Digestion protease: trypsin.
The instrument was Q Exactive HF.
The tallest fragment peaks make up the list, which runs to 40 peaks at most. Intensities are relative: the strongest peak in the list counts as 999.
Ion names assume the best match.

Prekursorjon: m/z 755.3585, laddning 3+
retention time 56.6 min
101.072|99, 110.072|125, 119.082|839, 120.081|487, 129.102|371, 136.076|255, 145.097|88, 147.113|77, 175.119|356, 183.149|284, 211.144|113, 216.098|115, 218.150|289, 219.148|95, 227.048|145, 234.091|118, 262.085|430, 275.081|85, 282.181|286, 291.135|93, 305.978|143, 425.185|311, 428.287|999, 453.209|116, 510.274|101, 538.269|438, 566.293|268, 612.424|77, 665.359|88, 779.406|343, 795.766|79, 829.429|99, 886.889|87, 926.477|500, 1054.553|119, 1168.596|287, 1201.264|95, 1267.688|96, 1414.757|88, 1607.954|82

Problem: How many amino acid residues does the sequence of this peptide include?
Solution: Number of residues: 18.

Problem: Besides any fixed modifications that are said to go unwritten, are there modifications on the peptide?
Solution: Yep: carbamidomethylation on C2.

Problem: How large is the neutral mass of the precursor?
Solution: Neutral mass = 3 × (m/z − 1.00728) = 2263.054 Da.

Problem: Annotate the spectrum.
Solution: 101.072 is immonium Q, 120.081 is immonium F, 136.076 is immonium Y, 175.119 is y_1, 234.091 is a_2, 262.085 is b_2, 453.209 is y_3, 566.293 is y_4, 665.359 is y_5, 779.406 is y_6, 926.477 is y_7, 1054.553 is y_8, 1168.596 is y_9, 1267.688 is y_10, 1414.757 is y_11

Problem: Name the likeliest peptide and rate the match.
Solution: TC(+57.02)NTMNQFVNKFNVLYDR, 99%

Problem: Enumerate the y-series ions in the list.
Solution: y1, y3, y4, y5, y6, y7, y8, y9, y10 and y11.

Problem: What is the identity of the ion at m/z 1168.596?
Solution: m/z 1168.596 is identified as y_9, representing the last 9 residues (NKFNVLYDR), charge 1+.

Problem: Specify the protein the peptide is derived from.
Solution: COP9 signalosome complex subunit 6 (COPS6, Q7L5N1), residues 298 to 315.

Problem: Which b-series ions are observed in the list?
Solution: b2.